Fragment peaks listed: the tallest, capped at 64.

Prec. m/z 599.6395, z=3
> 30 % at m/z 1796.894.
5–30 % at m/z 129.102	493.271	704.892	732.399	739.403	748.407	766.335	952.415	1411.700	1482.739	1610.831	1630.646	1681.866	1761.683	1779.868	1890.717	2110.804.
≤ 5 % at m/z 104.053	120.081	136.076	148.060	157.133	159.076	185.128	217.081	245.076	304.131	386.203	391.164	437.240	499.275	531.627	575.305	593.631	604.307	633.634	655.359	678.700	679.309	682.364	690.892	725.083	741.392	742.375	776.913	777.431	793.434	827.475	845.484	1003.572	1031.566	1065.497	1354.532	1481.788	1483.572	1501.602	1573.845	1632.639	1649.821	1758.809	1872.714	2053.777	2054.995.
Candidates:
* DAKAAFKIWSQKSGME (99%)
PTMs: none | Calculated monoisotopic mass: 1795.8927 Da | Explained intensity: 54% | Source protein: 4-trimethylaminobutyraldehyde dehydrogenase (ALDH9A1, Q2KJH9) | Observed mass: 1795.897 Da | Stretches of unproven order: A5-F6, Q11-M15
Annotated peaks: 1796.89 (p) | 1482.74 (y13) | 1610.83 (y14) | 1681.87 (y15) | 952.42 (y8) | 766.34 (y7) | 1411.70 (y12) | 732.40 (b7) | 845.48 (b8) | 120.08 (F immonium) | 1065.50 (y9) | 1031.57 (b9) | 1003.57 (a9) | 593.63 (p-H2O(3+)) | 604.31 (b6) | 159.08 (a2) | 386.20 (b4) | 827.48 (b8-H2O) | 148.06 (y1) | 104.05 (M immonium) | 679.31 (y6)

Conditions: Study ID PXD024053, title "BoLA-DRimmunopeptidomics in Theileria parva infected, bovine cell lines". The sample was obtained from Bos taurus. No protease was used to prepare these peptides.